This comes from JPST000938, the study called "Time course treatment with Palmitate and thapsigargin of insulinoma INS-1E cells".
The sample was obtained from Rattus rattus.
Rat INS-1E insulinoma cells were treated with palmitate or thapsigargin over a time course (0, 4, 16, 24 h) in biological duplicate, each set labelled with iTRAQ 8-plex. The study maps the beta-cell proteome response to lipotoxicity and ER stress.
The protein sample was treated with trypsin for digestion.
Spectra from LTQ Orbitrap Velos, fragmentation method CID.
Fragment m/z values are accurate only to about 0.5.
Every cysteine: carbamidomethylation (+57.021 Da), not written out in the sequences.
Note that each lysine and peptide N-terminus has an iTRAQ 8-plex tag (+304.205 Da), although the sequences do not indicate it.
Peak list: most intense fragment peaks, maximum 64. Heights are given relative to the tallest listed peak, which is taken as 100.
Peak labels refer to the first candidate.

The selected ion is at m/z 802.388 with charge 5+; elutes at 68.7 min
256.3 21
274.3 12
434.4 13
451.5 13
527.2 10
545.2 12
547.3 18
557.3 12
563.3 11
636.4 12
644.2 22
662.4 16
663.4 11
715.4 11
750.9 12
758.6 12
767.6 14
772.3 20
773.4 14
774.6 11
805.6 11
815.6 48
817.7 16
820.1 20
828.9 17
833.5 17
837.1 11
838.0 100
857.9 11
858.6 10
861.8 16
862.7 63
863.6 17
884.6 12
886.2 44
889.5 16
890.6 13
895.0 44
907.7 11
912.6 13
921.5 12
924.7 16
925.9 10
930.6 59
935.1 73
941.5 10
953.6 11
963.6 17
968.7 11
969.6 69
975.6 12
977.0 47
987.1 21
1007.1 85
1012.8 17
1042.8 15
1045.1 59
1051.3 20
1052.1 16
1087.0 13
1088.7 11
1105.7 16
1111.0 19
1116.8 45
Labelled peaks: {"y5": 563.3, "y6 +V": 662.4, "b2 +EI": 547.3, "b6": 889.5, "b23 3+": 930.6, "y5-H2O": 545.2, "y3 or b2 2+": 274.3, "b1 or y4": 434.4}
Sequence: EILGTAQSVGCNVDGRHPHDIIDDINSGAVECPAS
ID confidence: 0.90
Other possibilities: -
Mods: only the fixed ones
Molecular formula: C159[13C]7H267N50[15N]O60S2
Theoretical neutral mass: 4006.9056 Da
Cleavages seen: 5 of 34
Stretches of unproven order: E1-I2, L3-A6, Q7-D23, D24-A29, E31-S35